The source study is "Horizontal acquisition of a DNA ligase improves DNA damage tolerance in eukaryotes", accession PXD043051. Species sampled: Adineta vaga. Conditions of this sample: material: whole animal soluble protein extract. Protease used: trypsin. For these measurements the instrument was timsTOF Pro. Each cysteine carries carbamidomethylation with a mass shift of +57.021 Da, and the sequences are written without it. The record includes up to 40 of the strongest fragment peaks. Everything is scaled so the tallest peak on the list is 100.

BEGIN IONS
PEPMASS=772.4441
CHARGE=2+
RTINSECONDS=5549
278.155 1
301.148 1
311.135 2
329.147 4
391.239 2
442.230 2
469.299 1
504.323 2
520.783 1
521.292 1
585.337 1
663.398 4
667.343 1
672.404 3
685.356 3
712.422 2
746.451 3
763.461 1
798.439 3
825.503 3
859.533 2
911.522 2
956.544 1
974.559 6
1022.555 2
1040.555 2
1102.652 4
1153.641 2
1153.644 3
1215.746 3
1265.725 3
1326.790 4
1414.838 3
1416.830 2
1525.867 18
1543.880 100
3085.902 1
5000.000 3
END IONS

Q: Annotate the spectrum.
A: y2 = 278.155, a3 = 301.148, b3-H2O = 311.135, b3 = 329.147, y3 = 391.239, b4 = 442.230, y4 = 504.323, b9++ = 520.783, y11-H2O++ = 663.398, b6-H2O = 667.343, y11++ = 672.404, b6 = 685.356, y6 = 746.451, b7 = 798.439, y7 = 859.533, b8 = 911.522, y8-H2O = 956.544, y8 = 974.559, b9-H2O = 1022.555, b9 = 1040.555, y9 = 1102.652, b10 = 1153.644, y10 = 1215.746, y11-NH3 = 1326.790, y12 = 1414.838, prec = 1543.880

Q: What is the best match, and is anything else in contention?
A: EAQIKDILELLMK
Reliability: 99%

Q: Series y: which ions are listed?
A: y2, y3, y4, y6, y7, y8, y9, y10, y11 and y12.

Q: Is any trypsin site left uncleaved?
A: 1; cleavage was missed after K5.

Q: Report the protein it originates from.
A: Uncharacterized protein (EDS130_LOCUS222, A0A813M9U1, Adineta ricciae), residues 354 to 366; it is shared, with other genes numbering 1.

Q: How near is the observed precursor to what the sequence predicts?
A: Expected m/z 772.4418; deviation +2.9 ppm.